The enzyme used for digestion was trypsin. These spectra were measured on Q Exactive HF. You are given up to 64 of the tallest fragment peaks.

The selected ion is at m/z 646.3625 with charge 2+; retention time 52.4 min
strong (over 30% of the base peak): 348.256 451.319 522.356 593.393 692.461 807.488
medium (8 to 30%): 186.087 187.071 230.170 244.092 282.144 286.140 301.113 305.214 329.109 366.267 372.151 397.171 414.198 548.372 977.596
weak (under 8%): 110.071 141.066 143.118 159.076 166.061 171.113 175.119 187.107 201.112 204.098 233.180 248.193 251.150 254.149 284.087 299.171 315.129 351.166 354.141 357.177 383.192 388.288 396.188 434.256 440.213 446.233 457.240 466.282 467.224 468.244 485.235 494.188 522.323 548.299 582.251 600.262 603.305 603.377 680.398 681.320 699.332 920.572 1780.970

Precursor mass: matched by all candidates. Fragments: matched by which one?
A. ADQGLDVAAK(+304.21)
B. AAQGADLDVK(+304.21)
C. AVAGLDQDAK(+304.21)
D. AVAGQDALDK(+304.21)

Selected: A, ADQGLDVAAK(+304.21). The matched b and y ions number 13 for A, 1 for B, 4 for C and 3 for D.

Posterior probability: 99%
Fragment matches: 143.118: GL-CO internal, 159.076: a2, 171.113: GL internal, 186.087: QG internal, 187.071: b2, 244.092: DQ internal, 286.140: GLD internal, 299.171: QGL internal, 301.113: DQG internal, 305.214: tag ion, 315.129: b3, 354.141: b4-H2O, 357.177: DVAA internal, 372.151: b4, 414.198: DQGL internal, 451.319: y1, 457.240: a5, 467.224: b5-H2O, 485.235: b5, 522.356: y2, 582.251: b6-H2O, 593.393: y3, 600.262: b6, 681.320: b7-H2O, 692.461: y4, 699.332: b7, 807.488: y5, 920.572: y6, 977.596: y7